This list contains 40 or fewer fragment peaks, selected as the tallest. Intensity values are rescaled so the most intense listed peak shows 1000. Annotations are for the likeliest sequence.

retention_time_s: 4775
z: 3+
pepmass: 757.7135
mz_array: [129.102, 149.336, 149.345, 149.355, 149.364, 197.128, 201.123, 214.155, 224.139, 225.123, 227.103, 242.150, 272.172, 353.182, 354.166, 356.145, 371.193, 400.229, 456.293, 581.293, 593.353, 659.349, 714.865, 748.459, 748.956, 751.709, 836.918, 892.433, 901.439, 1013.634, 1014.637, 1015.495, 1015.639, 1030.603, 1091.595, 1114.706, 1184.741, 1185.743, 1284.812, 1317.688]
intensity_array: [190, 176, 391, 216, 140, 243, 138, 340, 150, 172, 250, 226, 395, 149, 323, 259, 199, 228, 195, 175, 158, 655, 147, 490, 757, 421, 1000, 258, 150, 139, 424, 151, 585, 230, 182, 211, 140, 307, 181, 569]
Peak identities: 272.172 y2, 456.293 y3, 593.353 y4, 1091.595 y8, 1317.688 y10, 659.349 y10++, 836.918 y13++, 901.439 y14++, 1015.495 y16++, 242.150 b2, 371.193 b3, 714.865 y11-H2O++, 892.433 y14-H2O++, 224.139 b2-H2O, 225.123 b2-NH3, 353.182 b3-H2O, 354.166 b3-NH3, 581.293 b5-H2O, 214.155 a2, 751.709 precursor-H2O+++, 227.103 internal EP, 356.145 internal EPE
Rank 1: QLEVEPEEPEAENK(+56.03)HK(+56.03)PR
Probability: 85%
Modified residues: propionylation on K14 and propionylation on K16
Chemical formula: C98H155N27O35
Calculated mass: 2270.1179 Da
Precursor mass error: +0.3 ppm
Share of listed intensity explained: 56%
Organism: Homo sapiens
Measured neutral mass: 2270.119 Da
Residues the ladder does not order: Q1-L2, P6-E8, P9-E10, A11-K14, P17-R18

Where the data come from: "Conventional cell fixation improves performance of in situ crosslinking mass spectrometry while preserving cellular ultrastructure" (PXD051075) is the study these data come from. The study's record names Escherichia coli and Homo sapiens. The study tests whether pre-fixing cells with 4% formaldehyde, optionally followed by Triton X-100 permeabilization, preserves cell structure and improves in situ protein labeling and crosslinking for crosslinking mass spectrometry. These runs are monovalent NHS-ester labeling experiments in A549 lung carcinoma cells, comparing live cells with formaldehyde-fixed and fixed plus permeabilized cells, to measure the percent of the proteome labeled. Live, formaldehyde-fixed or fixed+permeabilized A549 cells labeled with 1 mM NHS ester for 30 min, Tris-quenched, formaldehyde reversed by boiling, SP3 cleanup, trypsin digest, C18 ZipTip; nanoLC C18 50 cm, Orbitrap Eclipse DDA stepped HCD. The sample: strain: A549; material: cells; treatment: 4% formaldehyde fixation; dose: 1 mM labeling reagent; time: 30 min labeling; medium: Ham's F-12K with 10% FBS. Enzymatic digestion was performed using trypsin. Instrument = Orbitrap Eclipse; fragmentation = HCD.